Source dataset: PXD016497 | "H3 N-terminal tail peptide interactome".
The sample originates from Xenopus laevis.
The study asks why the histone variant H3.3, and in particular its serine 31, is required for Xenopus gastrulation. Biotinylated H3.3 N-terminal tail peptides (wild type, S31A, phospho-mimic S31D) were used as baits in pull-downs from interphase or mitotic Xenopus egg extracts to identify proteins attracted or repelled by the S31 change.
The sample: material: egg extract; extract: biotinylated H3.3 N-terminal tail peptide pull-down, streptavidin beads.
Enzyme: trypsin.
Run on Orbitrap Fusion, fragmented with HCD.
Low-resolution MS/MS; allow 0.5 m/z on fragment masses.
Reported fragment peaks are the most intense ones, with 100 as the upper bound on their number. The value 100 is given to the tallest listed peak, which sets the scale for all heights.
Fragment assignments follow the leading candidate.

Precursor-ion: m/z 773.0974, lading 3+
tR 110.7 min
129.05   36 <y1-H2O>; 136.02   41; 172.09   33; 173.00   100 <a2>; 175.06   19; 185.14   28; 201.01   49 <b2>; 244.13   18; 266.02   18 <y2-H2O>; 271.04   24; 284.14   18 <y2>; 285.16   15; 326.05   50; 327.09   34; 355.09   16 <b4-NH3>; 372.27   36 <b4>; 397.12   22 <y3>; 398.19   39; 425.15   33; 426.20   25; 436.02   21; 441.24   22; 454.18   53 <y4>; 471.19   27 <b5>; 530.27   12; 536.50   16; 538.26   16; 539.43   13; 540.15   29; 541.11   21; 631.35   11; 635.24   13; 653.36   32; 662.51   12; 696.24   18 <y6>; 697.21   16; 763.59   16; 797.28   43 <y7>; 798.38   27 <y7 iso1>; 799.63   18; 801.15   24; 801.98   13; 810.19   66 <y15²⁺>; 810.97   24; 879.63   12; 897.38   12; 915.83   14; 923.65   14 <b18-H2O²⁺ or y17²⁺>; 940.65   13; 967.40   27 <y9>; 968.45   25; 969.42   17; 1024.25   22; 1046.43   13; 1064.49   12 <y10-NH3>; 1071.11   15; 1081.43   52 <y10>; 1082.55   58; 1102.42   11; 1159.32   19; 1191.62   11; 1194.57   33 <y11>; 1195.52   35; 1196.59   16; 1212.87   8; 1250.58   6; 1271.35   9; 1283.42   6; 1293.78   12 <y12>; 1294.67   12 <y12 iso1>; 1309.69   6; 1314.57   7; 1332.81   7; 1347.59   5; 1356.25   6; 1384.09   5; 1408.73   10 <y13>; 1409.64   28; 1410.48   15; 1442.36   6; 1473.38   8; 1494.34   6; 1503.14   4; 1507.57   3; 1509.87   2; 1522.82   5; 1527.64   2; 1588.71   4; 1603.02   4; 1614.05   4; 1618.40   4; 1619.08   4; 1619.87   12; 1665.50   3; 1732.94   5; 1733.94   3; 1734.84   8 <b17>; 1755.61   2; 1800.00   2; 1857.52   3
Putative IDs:
#1 SLGNVIDPLDVINGITLEGLHK (0.99)
Bond coverage: 15 of 21; Neutral mass: 2316.270 Da